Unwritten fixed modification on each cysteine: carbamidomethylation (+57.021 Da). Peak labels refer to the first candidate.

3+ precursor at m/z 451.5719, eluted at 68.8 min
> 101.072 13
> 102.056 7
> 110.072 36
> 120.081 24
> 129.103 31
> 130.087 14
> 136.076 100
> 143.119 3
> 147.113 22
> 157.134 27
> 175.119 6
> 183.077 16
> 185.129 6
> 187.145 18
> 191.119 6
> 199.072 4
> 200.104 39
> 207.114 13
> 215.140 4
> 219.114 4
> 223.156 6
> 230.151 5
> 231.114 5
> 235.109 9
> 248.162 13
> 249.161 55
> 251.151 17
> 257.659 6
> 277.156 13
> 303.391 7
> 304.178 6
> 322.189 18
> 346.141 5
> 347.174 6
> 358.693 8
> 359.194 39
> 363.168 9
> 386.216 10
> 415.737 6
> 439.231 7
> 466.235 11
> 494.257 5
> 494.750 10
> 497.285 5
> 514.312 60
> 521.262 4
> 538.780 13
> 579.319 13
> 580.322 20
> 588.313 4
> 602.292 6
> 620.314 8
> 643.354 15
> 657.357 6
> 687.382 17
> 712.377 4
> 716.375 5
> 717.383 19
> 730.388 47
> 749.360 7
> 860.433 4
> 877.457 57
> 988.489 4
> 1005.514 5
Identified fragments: 136.076 is Imm-Y, 514.312 is y(4), 877.457 is y(7), 249.161 is a(2), 730.388 is y(6), 200.104 is AQ internal, 129.103 is y(1)-H2O, 120.081 is Imm-F, 147.113 is y(1), 643.354 is y(5), 130.087 is y(1)-NH3, 207.114 is YA-CO internal, 538.780 is y(9)^2+, 101.072 is Imm-Q, 277.156 is b(2), 494.750 is y(8)-NH3^2+, 235.109 is YA internal, 363.168 is YAQ internal, 620.314 is y(10)^2+, 102.056 is Imm-E, 439.231 is y(7)^2+, 257.659 is y(4)^2+, 347.174 is AQF internal, 494.257 is y(8)-H2O^2+, 497.285 is y(4)-NH3, 1005.514 is y(8), 988.489 is y(8)-NH3, 712.377 is y(6)-H2O, 860.433 is y(7)-NH3
Possible sequences: {"LYAQFSEPNRK": "99%"}
Modified residues: none
Chemical formula: C61H93N17O18
Calculated monoisotopic mass: 1351.6884 Da
Matched intensity: 61%
Backbone bonds with an ion: 8 of 10
Protein match: von Willebrand factor A domain-containing protein 8 (c12.2, M9PHH0)
Neutral mass: 1351.694 Da
Order taken from the database: P8-R10
Likely also present: ALHLSMTK/2 at m/z 450.75, with 185.129 is b(2), 248.162 is y(2), 322.189 is b(3), 466.235 is y(4), 579.319 is y(5), 716.375 is y(6)

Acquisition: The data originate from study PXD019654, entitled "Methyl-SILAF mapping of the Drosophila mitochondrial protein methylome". The sample derives from Drosophila melanogaster. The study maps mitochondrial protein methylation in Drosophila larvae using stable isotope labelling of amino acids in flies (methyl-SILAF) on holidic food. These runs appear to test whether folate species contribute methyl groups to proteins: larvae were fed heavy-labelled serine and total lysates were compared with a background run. Proteins were proteolysed with trypsin. Fragmentation method: HCD.